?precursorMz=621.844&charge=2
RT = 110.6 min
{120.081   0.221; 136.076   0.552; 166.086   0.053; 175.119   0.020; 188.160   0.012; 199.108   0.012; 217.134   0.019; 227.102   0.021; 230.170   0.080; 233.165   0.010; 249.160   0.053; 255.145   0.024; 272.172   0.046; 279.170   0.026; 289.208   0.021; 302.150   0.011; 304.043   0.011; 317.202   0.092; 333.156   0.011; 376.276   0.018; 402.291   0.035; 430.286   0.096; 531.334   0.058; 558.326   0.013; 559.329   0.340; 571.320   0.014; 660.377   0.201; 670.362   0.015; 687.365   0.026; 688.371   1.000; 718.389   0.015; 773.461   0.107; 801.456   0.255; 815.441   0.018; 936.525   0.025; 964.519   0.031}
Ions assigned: y1 +F (166.09), y2 +L (279.17), b1 +(+229.16)-S (317.20), b2 +L (430.29), b3 +E (559.33), b4 +E (688.37), b5 +I (801.46), b6 +Y (964.52), b4-H2O (670.36), a1 (289.21), a2 (402.29), a3 (531.33), a4 (660.38), a5 (773.46), a6 (936.53), Imm-F (120.08), Imm-Y (136.08), intact tag (230.17)
First choice: (+229.16)-SLEEIYLF, 0.99
Modified residues: a TMT 6/10/11-plex tag on the N-terminus; Formula: C57[13C]4H92N9[15N]O17; Theoretical neutral mass: 1241.6746 Da; Species: Mus musculus; Neutral mass: 1241.673 Da; Specificity: one end was not made by the enzyme; Order taken from the database: none

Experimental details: Taxonomy: Mus musculus. Sample conditions: material: liver. Protein cleavage by trypsin. Tandem mass spectra were obtained on Q Exactive HF.